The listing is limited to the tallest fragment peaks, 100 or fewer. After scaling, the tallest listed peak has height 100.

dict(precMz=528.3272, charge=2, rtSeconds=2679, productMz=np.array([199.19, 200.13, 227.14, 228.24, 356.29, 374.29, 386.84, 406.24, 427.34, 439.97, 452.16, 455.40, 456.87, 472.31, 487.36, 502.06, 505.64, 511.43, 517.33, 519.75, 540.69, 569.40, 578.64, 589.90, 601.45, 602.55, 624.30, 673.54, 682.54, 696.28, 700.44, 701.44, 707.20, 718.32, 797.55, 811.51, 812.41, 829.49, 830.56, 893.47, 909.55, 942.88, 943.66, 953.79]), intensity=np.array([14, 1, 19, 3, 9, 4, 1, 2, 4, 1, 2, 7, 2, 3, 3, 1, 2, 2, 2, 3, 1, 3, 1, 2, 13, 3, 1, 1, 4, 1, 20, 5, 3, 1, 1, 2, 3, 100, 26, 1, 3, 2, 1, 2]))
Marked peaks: 199.19 (a2); 227.14 (b2); 356.29 (b3); 374.29 (y3); 427.34 (a4); 455.40 (b4); 487.36 (y4); 569.40 (b5); 601.45 (y5); 602.55 (y5 M+1); 682.54 (b6); 700.44 (y6); 701.44 (y6 M+1); 812.41 (y7-NH3); 829.49 (y7); 830.56 (y7 M+1); 909.55 (b8)
Sequence: IIEVNINLK
Confidence in the match: 99%
PTMs: none; Elemental formula: C48H86N12O14; Error: +1.1 ppm; Backbone bonds with an ion: 6 of 8; From protein: Uncharacterized protein (ACA1_172040, L8HGH2); Position in protein: 76-84; Neutral mass: 1054.640 Da

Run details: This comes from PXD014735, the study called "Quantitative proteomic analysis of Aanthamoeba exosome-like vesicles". Taxonomy: Acanthamoeba castellanii. EVs isolated from cell-free PYG culture medium by centrifugation and exosome isolation reagent; 10 µg protein reduced, alkylated, trypsin digested in solution, desalted; nanoLC-LTQ-Orbitrap, CID, label-free. Recorded for this sample: strain: ATCC 30010; material: extracellular vesicles from culture supernatant; medium: PYG medium (proteose peptone yeast extract glucose); extract: exosome-like vesicle protein, trypsin digest, desalted. Protease used: trypsin. Measured on LTQ Orbitrap (CID). MS2 resolution: low (0.5 m/z tolerance).